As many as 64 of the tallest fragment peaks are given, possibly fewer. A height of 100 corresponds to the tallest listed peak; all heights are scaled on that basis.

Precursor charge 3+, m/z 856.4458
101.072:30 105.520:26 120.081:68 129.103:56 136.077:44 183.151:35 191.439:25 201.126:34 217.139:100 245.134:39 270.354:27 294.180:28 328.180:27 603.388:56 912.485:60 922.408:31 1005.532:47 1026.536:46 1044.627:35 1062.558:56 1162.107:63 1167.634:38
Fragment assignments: [(101.072, "imm(Q)"), (120.081, "imm(F)"), (129.103, "y1-H2O"), (201.126, "int(IS)"), (217.139, "a2"), (245.134, "b2"), (294.180, "y2"), (603.388, "y5"), (912.485, "y17++"), (1005.532, "y18++"), (1044.627, "y10"), (1062.558, "y19++"), (1162.107, "y21++")]
Proposed peptide: MLAQNWISQAQHDAAVAEPLVFK [strong, 90%]
Mods: none | Formula: C116H179N31O33S | Monoisotopic mass: 2566.3002 Da | Precursor mass error: +6.0 ppm | Intensity explained: 69% | From protein: Penicillin-binding protein (C3Y92_04585, A0A4P6HHR4) | Location: 230-252 | Measured neutral mass: 2566.316 Da

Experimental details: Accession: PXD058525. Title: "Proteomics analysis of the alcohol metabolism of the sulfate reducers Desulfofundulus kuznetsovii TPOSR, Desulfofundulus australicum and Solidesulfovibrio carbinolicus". Experimental condition: material: cells; genotype: wild type; treatment: electron donor: methanol; dose: 20 mM; medium: sulfate basal medium with cobalt and vitamin B12; time: mid-exponential phase. The proteins underwent trypsin digestion. The measurements used Orbitrap Exploris 480 as the mass spectrometer and HCD for fragmentation.